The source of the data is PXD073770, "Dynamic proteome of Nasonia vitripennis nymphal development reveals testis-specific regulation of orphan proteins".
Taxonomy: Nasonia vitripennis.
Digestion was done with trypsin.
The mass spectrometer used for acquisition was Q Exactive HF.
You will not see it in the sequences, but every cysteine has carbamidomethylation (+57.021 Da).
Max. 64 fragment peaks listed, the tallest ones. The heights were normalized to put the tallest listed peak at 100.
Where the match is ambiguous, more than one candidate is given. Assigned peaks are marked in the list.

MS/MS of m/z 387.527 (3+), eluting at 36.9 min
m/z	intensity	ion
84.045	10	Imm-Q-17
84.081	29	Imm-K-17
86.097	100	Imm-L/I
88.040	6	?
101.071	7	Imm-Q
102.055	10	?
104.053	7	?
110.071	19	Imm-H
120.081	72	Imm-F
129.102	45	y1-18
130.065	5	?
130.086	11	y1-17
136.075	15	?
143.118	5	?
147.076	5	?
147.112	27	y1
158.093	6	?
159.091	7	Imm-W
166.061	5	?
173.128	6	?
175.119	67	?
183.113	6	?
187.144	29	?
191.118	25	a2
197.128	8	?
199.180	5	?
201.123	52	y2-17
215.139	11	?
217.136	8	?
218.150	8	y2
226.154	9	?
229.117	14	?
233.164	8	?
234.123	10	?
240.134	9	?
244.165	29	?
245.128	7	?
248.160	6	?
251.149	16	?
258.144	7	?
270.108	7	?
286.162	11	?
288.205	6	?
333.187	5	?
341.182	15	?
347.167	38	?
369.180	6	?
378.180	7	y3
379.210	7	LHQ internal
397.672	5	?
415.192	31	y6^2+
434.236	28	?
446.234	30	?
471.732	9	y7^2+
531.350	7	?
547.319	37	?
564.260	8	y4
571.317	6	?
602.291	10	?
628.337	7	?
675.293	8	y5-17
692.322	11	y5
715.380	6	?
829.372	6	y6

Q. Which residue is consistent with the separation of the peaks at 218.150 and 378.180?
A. Observed 160.030, residue mass 160.031, matched to cysteine (C) with carbamidomethylation.

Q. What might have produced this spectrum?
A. AFLHQWCAK, probability 99%
Another precursor seems to contribute: DNKPFLVGDR, charge 3, m/z 387.54; its peaks: y1 175.119, y3 347.167, y4 446.234, b5 602.291, b6 715.380